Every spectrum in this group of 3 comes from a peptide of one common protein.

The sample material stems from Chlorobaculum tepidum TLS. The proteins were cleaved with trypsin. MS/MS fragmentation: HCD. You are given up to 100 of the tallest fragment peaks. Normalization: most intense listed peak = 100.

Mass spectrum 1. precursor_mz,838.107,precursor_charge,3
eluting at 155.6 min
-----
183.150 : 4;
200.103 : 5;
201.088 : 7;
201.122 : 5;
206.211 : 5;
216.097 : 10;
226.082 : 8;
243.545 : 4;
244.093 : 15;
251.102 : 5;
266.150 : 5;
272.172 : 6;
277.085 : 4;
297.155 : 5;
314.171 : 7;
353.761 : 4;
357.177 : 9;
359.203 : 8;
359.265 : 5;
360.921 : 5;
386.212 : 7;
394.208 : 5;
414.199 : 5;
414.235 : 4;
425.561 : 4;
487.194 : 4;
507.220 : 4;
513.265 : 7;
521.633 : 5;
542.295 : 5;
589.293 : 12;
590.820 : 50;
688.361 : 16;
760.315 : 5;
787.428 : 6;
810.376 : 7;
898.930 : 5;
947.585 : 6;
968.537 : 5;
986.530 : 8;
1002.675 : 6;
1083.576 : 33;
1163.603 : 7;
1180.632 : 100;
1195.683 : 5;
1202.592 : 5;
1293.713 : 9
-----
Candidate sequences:
  NELGVSASNFSILPPAQVVTESPR (0.99)
Annotated peaks:
internal AQ: 200.103
internal SI: 201.122
a2: 216.097
b2-H2O: 226.082
b2: 244.093
internal PPA: 266.150
y2: 272.172
internal PAQ: 297.155
b3: 357.177
y3: 359.203
internal PPAQ: 394.208
b4: 414.199
b5: 513.265
y10++: 542.295
y5: 589.293
y11++: 590.820
y6: 688.361
y7: 787.428
y9: 986.530
y10: 1083.576
y11-NH3: 1163.603
y11: 1180.632
y12: 1293.713

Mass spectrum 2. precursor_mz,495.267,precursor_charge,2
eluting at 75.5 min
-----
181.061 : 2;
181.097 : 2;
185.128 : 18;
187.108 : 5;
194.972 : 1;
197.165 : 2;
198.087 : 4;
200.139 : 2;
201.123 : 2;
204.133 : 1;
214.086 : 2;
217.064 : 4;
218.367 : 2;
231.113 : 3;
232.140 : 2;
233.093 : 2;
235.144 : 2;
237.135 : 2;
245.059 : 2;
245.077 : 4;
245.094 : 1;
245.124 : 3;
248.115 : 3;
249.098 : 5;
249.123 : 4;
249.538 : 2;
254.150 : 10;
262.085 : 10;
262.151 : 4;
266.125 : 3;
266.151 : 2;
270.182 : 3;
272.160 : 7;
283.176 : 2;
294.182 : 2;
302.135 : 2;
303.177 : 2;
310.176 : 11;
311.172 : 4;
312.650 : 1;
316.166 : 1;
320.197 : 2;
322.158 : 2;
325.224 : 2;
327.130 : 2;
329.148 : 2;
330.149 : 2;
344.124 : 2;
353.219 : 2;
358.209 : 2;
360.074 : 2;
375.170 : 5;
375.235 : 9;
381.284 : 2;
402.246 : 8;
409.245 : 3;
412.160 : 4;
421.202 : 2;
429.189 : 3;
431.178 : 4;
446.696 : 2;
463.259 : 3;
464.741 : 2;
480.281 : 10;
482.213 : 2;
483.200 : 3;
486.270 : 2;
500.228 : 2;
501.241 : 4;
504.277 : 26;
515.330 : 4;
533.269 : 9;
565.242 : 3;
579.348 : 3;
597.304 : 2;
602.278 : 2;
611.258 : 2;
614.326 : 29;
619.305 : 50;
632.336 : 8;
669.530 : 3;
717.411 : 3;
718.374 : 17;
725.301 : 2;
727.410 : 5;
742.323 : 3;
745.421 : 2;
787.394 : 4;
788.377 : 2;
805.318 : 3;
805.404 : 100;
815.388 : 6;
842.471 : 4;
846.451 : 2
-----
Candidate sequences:
  ALSVDEISR (0.99)
Annotated peaks:
b2: 185.128
internal SV: 187.108
internal LS: 201.123
internal DE: 245.077
y2-NH3: 245.124
b3-H2O: 254.150
y2: 262.151
b3: 272.160
internal SVD: 302.135
b4-H2O: 353.219
y3-NH3: 358.209
y3: 375.235
internal SVDE: 431.178
y4-H2O: 486.270
y4: 504.277
y5-NH3: 602.278
y5: 619.305
y6: 718.374
y7-H2O: 787.394
y7-NH3: 788.377
y7: 805.404
Another precursor seems to contribute: QHYAQNYVAVYK, 3+, precursor 495.25. Ions: b2 266.125, y2 310.176, y3 409.245, b3 429.189, y4 480.281, b4 500.228, y5 579.348, b6 742.323

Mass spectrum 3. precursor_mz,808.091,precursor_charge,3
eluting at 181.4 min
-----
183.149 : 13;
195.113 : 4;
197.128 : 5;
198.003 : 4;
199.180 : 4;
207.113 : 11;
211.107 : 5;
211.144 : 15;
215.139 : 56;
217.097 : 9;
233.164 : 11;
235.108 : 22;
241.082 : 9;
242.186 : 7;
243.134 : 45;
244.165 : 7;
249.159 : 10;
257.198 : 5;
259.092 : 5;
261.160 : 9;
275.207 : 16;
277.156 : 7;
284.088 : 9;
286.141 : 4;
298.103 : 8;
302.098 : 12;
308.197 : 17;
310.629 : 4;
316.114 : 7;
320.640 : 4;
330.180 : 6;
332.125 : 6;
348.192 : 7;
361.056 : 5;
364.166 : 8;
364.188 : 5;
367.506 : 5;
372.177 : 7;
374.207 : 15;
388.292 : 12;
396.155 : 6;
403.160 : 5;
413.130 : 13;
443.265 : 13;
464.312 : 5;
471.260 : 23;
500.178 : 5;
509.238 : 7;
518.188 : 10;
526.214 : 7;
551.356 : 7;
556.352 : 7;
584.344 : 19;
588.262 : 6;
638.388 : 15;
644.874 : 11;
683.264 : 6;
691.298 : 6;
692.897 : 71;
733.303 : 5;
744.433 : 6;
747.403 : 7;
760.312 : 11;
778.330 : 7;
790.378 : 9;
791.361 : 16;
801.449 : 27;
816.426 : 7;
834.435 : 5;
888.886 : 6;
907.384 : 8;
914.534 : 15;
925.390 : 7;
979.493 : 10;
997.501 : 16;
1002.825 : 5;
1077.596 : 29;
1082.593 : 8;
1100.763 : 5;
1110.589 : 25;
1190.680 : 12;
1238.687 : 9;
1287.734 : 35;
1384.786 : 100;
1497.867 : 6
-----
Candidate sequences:
  LEEGDFSFLPPLYIYSYLKK (0.99)
Annotated peaks:
internal LP-CO: 183.149
internal PP: 195.113
internal FS-CO: 207.113
internal LP: 211.144
a2: 215.139
internal FS-H2O: 217.097
internal FL-CO: 233.164
internal FS: 235.108
internal EE-H2O: 241.082
internal LK: 242.186
b2: 243.134
internal LY-CO: 249.159
y2-H2O: 257.198
internal EE: 259.092
internal FL: 261.160
y2: 275.207
internal LY: 277.156
internal EGD-H2O: 284.088
internal EEG-H2O: 298.103
internal EGD: 302.098
internal LPP: 308.197
internal EEG: 316.114
internal SFL-H2O: 330.180
internal SFL: 348.192
internal IYS: 364.188
b3: 372.177
internal PLY: 374.207
y3: 388.292
internal PPLY: 471.260
b5-H2O: 526.214
y4: 551.356
internal PPLYI: 584.344
y5: 638.388
b6: 691.298
y11++: 692.897
internal PPLYIY: 747.403
b7-H2O: 760.312
b7: 778.330
y6: 801.449
b8-H2O: 907.384
y7: 914.534
b8: 925.390
y8: 1077.596
y9: 1190.680
y10: 1287.734
y11: 1384.786
y12: 1497.867

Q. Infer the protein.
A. HTH cro/C1-type domain-containing protein (CT1997, Q8KB01).

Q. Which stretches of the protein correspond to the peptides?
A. ALSVDEISR (26-34), LEEGDFSFLPPLYIYSYLKK (46-65), NELGVSASNFSILPPAQVVTESPR (83-106).

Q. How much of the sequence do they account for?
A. 37% of the protein: 53 of 144 residues.